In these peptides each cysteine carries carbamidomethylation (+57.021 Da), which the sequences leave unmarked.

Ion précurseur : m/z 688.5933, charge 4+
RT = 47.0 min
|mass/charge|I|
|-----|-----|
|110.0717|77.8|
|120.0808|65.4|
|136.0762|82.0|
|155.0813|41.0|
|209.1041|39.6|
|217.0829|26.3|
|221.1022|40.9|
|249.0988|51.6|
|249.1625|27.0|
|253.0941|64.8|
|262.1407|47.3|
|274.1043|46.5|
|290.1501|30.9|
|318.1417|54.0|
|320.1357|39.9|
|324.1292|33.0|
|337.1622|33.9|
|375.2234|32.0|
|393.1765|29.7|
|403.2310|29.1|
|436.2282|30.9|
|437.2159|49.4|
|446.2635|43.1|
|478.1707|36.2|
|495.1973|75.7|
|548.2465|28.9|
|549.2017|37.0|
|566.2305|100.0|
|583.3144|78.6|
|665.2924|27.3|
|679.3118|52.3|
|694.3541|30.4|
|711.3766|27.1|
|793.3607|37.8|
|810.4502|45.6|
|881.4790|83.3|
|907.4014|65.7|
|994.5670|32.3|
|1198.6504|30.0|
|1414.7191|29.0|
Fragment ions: imm H 110.0717, imm F 120.0808, imm Y 136.0762, internal PG 155.0813, internal HA 209.1041, internal SE 217.0829, internal HD 253.0941, y2 262.1407, internal SEG 274.1043, internal PGY 318.1417, internal HDA 324.1292, internal QHA 337.1622, y3 375.2234, internal AVQH 436.2282, internal HDAL 437.2159, y4 446.2635, b4-NH3 478.1707, b4 495.1973, b5-NH3 549.2017, b5 566.2305, y5 583.3144, b6 679.3118, y6-NH3 694.3541, y6 711.3766, b8 793.3607, y7 810.4502, y8 881.4790, b9 907.4014, y9 994.5670, y11 1198.6504, y13 1414.7191
First choice: NQHDALGGNPGYISEGFLAVQHALDK, probability 0.99
Formula: C121H183N35O39; Error: +1.0 ppm; Intensity explained: 83%; Backbone bonds with an ion: 15 of 25; Precursor neutral mass: 2750.344 Da; Residues whose order the peaks leave open: N1-D4, P10-I13, S14-E15, G16-F17, D25-K26

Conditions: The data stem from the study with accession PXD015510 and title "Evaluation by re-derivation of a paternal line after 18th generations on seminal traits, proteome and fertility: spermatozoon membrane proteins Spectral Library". Biological source: Oryctolagus cuniculus cuniculus. Experimental condition: strain: paternal line R; material: spermatozoa. Protease used: trypsin. Instrument | TripleTOF 5600.